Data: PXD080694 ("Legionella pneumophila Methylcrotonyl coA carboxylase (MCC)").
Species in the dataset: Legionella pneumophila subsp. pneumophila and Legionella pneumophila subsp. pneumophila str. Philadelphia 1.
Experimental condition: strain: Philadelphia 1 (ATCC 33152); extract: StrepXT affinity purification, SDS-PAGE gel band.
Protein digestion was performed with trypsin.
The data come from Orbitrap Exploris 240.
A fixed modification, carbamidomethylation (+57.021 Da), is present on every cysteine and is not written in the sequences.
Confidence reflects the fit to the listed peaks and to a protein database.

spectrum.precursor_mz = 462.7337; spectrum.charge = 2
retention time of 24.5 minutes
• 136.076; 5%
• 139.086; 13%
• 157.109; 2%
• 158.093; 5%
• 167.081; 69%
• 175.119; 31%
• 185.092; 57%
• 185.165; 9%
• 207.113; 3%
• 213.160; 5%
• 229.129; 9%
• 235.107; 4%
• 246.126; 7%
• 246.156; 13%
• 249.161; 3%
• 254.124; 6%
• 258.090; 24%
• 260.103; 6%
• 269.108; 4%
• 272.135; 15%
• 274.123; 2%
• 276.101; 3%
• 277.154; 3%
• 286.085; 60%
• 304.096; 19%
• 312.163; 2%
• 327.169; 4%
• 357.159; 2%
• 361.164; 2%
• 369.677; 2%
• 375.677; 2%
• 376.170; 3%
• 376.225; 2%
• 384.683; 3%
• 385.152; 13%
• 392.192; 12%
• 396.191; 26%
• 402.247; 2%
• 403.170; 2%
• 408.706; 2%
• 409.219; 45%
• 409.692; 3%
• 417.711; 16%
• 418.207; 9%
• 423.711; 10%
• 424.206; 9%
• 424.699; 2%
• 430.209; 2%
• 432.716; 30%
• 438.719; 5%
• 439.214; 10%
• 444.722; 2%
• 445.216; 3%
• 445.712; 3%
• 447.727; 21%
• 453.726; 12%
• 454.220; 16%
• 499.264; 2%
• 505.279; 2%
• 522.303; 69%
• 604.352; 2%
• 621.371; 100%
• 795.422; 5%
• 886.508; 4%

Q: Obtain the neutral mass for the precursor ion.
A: 923.453 Da = 2 × (m/z − 1.00728).

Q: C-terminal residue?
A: Arginine [R].

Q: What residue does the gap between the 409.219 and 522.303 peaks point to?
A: The gap comes to 113.084. The residue that fits is leucine or isoleucine (L/I), residue mass 113.084.

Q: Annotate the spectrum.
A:
175.119 → y1 +R
246.156 → y2 +A
409.219 → y3 +Y
522.303 → y4 +L
274.123 → b2 +LC
157.109 → y1-H2O
158.093 → y1-NH3
229.129 → y2-NH3
392.192 → y3-NH3
505.279 → y4-NH3
385.152 → b3-H2O
246.126 → a2
453.726 → parent-H2O 2+
454.220 → parent-NH3 2+
136.076 → Imm-Y

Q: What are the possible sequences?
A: LCELYAR (very likely)